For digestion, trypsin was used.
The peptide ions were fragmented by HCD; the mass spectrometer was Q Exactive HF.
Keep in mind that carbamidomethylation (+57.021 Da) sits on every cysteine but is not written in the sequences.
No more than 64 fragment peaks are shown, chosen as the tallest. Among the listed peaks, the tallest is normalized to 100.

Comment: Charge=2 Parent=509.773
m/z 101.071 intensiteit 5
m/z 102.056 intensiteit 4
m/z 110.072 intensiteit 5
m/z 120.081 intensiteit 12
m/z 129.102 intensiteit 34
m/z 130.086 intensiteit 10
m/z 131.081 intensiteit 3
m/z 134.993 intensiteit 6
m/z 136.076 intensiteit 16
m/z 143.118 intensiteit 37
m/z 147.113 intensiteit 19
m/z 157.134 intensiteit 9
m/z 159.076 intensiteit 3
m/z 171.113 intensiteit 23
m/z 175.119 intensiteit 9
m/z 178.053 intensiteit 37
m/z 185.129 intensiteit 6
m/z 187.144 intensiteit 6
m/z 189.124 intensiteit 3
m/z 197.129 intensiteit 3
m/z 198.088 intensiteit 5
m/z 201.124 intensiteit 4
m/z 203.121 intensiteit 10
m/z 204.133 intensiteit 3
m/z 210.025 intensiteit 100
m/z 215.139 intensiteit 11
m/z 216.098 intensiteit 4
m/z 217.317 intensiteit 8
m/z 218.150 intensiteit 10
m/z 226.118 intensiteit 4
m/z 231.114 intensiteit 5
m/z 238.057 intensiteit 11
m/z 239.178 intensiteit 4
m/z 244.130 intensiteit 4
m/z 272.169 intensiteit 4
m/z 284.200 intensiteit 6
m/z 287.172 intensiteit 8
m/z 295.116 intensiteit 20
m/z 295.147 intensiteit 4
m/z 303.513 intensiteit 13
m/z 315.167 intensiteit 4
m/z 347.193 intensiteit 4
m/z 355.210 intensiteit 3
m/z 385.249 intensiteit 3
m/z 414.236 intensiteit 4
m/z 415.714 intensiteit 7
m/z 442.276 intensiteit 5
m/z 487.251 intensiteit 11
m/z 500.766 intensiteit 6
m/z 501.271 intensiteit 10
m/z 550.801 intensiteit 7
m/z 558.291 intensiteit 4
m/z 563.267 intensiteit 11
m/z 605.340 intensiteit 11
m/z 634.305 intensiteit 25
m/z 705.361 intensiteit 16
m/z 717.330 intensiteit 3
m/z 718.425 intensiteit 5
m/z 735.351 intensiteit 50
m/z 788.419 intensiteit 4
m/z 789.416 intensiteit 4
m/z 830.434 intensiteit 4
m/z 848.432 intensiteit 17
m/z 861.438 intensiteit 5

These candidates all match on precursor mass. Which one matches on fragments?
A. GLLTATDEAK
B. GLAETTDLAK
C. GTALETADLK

A. Matched b and y fragment ions: 10 for A, 4 for B and 2 for C.

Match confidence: 99%
Explained peaks: y7 at 735.351 | a2 at 143.118 | y1-H2O at 129.102 | y6 at 634.305 | b2 at 171.113 | y1 at 147.113 | y8 at 848.432 | y5 at 563.267 | y2 at 218.150 | y1-NH3 at 130.086 | y8-H2O 2+ at 415.714 | b3 at 284.200 | prec-H2O 2+ at 500.766 | y3 at 347.193 | immonium E at 102.056 | y2-NH3 at 201.124 | y8-H2O at 830.434 | b4 at 385.249